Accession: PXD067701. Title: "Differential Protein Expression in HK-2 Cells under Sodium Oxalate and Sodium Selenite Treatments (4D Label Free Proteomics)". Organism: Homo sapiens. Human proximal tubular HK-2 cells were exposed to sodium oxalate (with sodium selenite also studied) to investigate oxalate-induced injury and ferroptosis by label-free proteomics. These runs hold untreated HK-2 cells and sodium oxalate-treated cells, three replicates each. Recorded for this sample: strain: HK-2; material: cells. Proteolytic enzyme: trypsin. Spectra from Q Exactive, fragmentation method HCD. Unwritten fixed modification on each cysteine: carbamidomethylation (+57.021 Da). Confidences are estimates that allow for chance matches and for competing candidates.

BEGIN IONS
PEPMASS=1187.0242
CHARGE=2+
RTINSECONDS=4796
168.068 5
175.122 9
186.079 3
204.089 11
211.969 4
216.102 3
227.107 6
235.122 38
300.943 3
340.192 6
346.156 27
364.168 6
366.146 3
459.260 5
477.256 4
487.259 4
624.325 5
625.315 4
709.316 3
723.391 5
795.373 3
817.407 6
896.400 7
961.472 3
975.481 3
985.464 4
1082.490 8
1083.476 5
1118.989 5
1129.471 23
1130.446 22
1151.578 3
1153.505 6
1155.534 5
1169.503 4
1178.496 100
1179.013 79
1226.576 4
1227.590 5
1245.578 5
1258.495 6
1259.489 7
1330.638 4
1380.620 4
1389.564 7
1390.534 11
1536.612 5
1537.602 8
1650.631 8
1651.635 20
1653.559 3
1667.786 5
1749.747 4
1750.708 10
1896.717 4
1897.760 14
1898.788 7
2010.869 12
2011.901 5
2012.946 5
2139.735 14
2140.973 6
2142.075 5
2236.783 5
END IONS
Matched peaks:
  1178.496 prec-NH3++
  235.122 b2
  346.156 b3-H2O
  1129.471 y9
  175.122 y1
  1650.631 y13
  896.400 b15-NH3++
  1259.489 y10 isotope
  1389.564 y11
  340.192 PEI internal
  1258.495 y10
  364.168 b3
  723.391 b6
  1227.590 b10-NH3
  624.325 b5
  1536.612 y12
  477.256 b4
  1226.576 b10-H2O
  487.259 PEIF internal
  1749.747 y14
  709.316 y6
Leading candidate: HPEIFVNFMEPCYGSCTER
Est. probability: 90%
Modifications: only the fixed ones | Molecular formula: C103H149N27O32S3 | Precursor error: +13.2 ppm | Matched intensity: 45% | Bonds covered: 11 of 18 | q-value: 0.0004 | From protein: Nuclear pore complex protein Nup214 (NUP214, P35658) | Residues: 283-301 | Organism: Homo sapiens | Observed mass: 2372.034 Da